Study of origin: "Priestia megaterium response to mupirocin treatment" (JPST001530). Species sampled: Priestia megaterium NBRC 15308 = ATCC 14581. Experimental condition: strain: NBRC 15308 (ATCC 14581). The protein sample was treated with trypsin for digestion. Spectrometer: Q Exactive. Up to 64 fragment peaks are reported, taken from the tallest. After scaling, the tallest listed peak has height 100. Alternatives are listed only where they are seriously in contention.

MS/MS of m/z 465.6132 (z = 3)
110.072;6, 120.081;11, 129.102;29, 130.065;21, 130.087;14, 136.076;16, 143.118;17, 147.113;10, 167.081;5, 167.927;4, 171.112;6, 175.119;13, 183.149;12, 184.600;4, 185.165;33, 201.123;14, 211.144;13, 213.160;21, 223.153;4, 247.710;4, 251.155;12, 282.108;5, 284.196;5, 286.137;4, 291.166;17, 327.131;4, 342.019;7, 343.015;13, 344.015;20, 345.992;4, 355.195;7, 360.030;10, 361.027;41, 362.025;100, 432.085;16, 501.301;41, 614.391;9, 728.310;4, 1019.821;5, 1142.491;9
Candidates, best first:
#1 VIAVDPSVIPLGSK | very likely
PTMs: none
Mass error: -0.2 ppm
Cleavages seen: 6 of 13
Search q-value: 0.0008
Precursor neutral mass: 1393.818 Da
Residues the ladder does not order: V1-I2, V4-V8, P10-L11, G12-S13
Labelled peaks: 147.113 y1, 291.166 y3, 501.301 y5, 251.155 y5^2+, 614.391 y6, 213.160 b2, 284.196 b3, 129.102 y1-H2O, 130.087 y1-NH3, 185.165 a2, 355.195 int PLGS